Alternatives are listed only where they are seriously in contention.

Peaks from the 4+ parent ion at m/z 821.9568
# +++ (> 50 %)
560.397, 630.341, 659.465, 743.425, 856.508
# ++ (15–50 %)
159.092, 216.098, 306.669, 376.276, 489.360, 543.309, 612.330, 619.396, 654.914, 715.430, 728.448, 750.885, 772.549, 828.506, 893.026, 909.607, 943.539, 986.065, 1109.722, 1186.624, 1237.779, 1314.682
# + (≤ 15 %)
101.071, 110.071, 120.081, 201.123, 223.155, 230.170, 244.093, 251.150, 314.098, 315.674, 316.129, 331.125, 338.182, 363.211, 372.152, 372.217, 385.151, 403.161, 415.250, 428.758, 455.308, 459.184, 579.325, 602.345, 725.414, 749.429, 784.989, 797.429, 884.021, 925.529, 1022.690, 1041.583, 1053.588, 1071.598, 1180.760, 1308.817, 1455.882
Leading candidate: (+229.16)-GQQSLLSQDQWESLFAGASLHLVALK(+229.16)
Match confidence: 0.99
PTMs: a TMT 6/10/11-plex tag on the N-terminus and a TMT 6/10/11-plex tag on K26 | Elemental formula: C143[13C]8H240N36[15N]2O43 | Precursor mass error: +0.3 ppm | Protein: Fatty acid synthase (FASN, A0ABI7YDG3) | Taxon: Felis catus | Residues whose order the peaks leave open: G1-Q2
Ion assignments: b5 (743.425); b6 (856.508); y4 (659.465); y3 (560.397); b4 (630.341); y5 (772.549); y6 (909.607); y14++ (828.506); y1 (376.276); y12++ (728.448); b10 (1314.682); b7 (943.539); b9 (1186.624); y2 (489.360); W immonium (159.092); y15++ (893.026); b3 (543.309); y11++ (654.914); y10++ (619.396); y10 (1237.779); a5 (715.430); y16++ (986.065); y8 (1109.722); b4-H2O (612.330); internal-QS (216.098); y13++ (784.989); y11 (1308.817); internal-SQD (331.125); b8 (1071.598); y6++ (455.308); y7 (1022.690); internal-QD (244.093); whole tag (230.170); y15-H2O++ (884.021); b7-H2O (925.529); b2 (415.250); b5-H2O (725.414); y12 (1455.882); H immonium (110.071); internal-WES-H2O (385.151); internal-LH (251.150); internal-SQDQ (459.184); F immonium (120.081); b8-H2O (1053.588); y17-NH3++ (1041.583); internal-WE (316.129); a4 (602.345); Q immonium (101.071); y9 (1180.760); internal-SL (201.123); internal-LH-CO (223.155); internal-WES (403.161); internal-QDQ (372.152); internal-SLH (338.182)

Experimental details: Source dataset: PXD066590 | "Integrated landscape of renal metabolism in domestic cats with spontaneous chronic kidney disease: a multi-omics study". Species: Felis catus. Conditions of this sample: material: kidney medulla. The digesting enzyme was trypsin. The instrument was Orbitrap Fusion Lumos.